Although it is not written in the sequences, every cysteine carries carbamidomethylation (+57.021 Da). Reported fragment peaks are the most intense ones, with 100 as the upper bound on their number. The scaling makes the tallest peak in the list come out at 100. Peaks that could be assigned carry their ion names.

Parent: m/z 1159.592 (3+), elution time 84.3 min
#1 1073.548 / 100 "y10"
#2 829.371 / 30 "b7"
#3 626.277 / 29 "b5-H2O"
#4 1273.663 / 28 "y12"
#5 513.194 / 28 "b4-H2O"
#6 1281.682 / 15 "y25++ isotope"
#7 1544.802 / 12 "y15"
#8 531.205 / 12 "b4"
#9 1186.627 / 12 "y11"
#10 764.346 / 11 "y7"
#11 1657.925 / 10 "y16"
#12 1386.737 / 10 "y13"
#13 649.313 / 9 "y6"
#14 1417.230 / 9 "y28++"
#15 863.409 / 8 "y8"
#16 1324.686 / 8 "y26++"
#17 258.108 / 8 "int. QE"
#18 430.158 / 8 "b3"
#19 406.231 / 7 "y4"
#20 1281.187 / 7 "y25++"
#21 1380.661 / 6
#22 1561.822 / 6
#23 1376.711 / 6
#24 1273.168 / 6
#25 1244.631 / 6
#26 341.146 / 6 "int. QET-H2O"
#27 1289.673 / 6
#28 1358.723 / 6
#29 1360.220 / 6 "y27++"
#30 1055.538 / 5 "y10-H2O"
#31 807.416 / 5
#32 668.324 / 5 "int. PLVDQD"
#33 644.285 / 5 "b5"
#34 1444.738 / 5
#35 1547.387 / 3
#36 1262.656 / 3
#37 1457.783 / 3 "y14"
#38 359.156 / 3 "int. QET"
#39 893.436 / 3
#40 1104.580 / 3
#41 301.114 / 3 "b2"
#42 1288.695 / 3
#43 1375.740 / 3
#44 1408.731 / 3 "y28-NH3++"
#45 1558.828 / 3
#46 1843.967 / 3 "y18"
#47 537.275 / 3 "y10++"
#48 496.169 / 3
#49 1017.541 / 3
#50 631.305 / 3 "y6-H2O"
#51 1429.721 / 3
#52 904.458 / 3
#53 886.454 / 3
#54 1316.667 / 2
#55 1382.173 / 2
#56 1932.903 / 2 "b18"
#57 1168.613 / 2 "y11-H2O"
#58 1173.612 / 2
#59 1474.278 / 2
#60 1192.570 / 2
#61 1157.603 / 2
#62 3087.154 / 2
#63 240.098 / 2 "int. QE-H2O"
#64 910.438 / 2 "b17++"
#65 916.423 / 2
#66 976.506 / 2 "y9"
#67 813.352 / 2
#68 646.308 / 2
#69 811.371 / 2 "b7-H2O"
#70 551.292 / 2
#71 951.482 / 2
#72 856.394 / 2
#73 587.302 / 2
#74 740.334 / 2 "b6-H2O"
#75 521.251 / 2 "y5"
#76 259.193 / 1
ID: [Carbamyl]-EQETINASPIQQGGHSVISAISLPLVDQDGTTK
Est. probability: 99%
Modified residues: carbamylation on the N-terminus
Chemical formula: C147H242N42O55
Share of listed intensity explained: 78%
Organism: Homo sapiens
Order taken from the database: E1-Q2, P9-H15, S16-V17, G30-K33

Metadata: The origin of the sample is Homo sapiens. Sample details: strain: U2OS; treatment: untreated; time: 0 h; extract: His10-SUMO-2 conjugate purification (denaturing). Proteins were subjected to digestion with trypsin. The spectra were recorded with HCD fragmentation.